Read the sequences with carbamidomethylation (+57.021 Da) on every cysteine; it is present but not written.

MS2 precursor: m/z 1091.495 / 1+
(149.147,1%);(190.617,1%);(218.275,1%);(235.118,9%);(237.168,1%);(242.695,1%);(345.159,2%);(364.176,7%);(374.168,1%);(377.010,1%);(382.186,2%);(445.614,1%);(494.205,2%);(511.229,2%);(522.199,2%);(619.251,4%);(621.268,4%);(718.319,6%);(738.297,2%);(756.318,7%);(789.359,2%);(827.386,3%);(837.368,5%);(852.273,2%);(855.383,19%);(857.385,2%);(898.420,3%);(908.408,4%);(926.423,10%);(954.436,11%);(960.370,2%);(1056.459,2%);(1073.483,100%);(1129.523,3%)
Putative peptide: HPFENMVAF
Probability correct: 0.99
Also possible: none in contention
Mods: none
Elemental formula: C51H70N12O13S
Theoretical neutral mass: 1090.4906 Da
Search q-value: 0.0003
From protein: Jouberin (AHI1, Q8N157)
Location: 896-904
Neutral mass: 1090.488 Da
Labelled peaks: 235.118: b2, 345.159: int. NMV, 374.168: int. PFE, 382.186: b3, 511.229: b4, 522.199: int. FENM, 619.251: int. PFENM, 718.319: int. PFENMV, 738.297: b6-H2O, 756.318: b6, 827.386: a7, 837.368: b7-H2O, 855.383: b7, 857.385: y7, 898.420: a8, 908.408: b8-H2O, 926.423: b8, 954.436: y8, 1073.483: precursor-H2O

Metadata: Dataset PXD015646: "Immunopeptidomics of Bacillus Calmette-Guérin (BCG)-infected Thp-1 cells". The sample: organism: Homo sapiens infected with Mycobacterium bovis BCG; strain: THP-1; material: macrophage-like cells (PMA-differentiated); treatment: infection with BCG-GFP; extract: HLA class I-bound peptides (W6/32 immunoprecipitation); fraction: pooled odd HPLC fractions. The peptides went into the measurement without being digested by a protease. MS/MS acquired on Orbitrap Fusion Lumos.